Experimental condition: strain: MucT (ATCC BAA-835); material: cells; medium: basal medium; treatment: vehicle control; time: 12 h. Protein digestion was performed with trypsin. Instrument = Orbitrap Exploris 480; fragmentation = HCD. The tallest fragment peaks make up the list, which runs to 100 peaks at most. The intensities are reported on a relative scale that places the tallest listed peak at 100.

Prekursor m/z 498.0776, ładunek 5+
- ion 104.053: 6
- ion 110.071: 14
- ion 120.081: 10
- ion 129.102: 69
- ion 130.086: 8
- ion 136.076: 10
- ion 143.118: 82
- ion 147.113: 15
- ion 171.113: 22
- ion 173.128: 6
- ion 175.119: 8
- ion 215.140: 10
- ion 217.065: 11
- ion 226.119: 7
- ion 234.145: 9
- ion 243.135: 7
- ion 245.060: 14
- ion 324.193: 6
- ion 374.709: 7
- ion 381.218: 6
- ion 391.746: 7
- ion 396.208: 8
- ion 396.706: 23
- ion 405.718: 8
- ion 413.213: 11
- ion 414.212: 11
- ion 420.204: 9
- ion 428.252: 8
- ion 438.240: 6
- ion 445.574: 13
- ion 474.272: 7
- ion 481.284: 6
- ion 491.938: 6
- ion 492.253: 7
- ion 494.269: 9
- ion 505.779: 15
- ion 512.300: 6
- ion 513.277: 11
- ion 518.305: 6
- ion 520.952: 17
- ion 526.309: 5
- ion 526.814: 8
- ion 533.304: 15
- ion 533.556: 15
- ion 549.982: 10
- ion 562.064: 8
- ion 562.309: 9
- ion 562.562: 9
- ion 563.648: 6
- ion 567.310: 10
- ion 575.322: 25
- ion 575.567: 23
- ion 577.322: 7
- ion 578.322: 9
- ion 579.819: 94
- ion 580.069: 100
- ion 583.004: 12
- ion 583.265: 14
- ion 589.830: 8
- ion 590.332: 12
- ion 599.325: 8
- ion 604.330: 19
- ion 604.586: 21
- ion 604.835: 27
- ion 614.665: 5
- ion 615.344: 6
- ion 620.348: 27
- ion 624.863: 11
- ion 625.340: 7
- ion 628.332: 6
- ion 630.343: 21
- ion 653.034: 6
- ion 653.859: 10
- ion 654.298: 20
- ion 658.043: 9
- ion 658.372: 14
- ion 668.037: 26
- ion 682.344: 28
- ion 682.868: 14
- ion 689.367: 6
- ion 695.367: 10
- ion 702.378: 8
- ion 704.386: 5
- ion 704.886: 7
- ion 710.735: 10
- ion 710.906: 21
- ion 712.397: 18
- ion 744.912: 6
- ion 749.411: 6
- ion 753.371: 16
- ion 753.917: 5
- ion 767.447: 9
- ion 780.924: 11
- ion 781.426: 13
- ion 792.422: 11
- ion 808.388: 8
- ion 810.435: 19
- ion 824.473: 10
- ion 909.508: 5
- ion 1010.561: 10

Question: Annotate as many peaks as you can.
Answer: y1 +K = 147.113; y2 +S = 234.145; y3 +F = 381.218; y5 +SV = 567.310; y6 +D = 682.344; y7 +K = 810.435; y7^2 = 405.718; y8 +V = 909.508; y9 +T = 1010.561; y9^2 = 505.779; y14^2 = 712.397; y15^2 +H = 780.924; y15^3 = 520.952; y16^3 +K = 563.648; y18^3 +AE = 630.343; y19^3 +L = 668.037; y20^3 +K = 710.735; b2 +AV = 171.113; b14^2 = 689.367; y1-H2O = 129.102; y1-NH3 = 130.086; y7-H2O = 792.422; a2 = 143.118; internal-ADKL = 428.252; imm H = 110.071; imm F = 120.081; y15^2+i = 781.426

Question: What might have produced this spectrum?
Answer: AVADKLAEKHGGSIVTVKDSVFSK
Chance of being right: 99%
Competing matches: none in contention

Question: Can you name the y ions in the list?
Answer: y1, y2, y3, y5, y6, y7, y8, y9, y14, y15, y16, y18, y19 and y20.

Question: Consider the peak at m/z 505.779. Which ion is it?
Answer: You are looking at y9^2 at m/z 505.779, which corresponds to the last 9 residues (TVKDSVFSK), charge 2+.

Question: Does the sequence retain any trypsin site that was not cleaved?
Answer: Total missed: 3 (after K5, K9 and K18).